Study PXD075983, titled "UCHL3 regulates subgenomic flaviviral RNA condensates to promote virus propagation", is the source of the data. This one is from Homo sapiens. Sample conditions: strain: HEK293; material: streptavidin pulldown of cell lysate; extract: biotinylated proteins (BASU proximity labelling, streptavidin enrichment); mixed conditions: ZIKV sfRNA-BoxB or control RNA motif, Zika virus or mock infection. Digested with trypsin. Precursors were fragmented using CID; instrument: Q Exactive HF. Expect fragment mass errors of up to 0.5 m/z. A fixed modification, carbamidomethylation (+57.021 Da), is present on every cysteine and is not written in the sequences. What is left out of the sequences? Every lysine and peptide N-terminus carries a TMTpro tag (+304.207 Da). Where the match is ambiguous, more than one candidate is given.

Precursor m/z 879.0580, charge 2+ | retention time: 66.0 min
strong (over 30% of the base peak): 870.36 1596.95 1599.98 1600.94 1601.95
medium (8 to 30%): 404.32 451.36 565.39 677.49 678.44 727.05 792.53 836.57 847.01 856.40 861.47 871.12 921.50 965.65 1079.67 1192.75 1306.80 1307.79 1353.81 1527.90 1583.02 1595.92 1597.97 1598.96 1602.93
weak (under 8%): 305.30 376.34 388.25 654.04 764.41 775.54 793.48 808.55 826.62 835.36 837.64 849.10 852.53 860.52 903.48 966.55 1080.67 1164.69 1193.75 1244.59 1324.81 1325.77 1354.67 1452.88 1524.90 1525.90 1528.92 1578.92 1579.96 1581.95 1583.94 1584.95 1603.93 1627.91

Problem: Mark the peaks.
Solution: 451.36 -> y(1) | 565.39 -> y(2) | 678.44 -> y(3) | 792.53 -> y(4) | 921.50 -> y(5) | 1353.81 -> y(6) | 677.49 -> y(6)++ | 404.32 -> b(1) | 836.57 -> b(2) | 965.65 -> b(3) | 1079.67 -> b(4) | 1192.75 -> b(5) | 1306.80 -> b(6) | 775.54 -> y(4)-NH3 | 903.48 -> y(5)-H2O | 376.34 -> a(1) | 808.55 -> a(2) | 1164.69 -> a(5) | 870.36 -> precursor-H2O++ | 793.48 -> y(4) M+1 | 837.64 -> b(2) M+1 | 966.55 -> b(3) M+1 | 1080.67 -> b(4) M+1 | 1193.75 -> b(5) M+1 | 1307.79 -> b(6) M+1 | 1354.67 -> y(6) M+1

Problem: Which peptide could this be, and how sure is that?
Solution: VKENLNK (confidence 0.99)

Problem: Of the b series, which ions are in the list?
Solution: b1, b2, b3, b4, b5 and b6.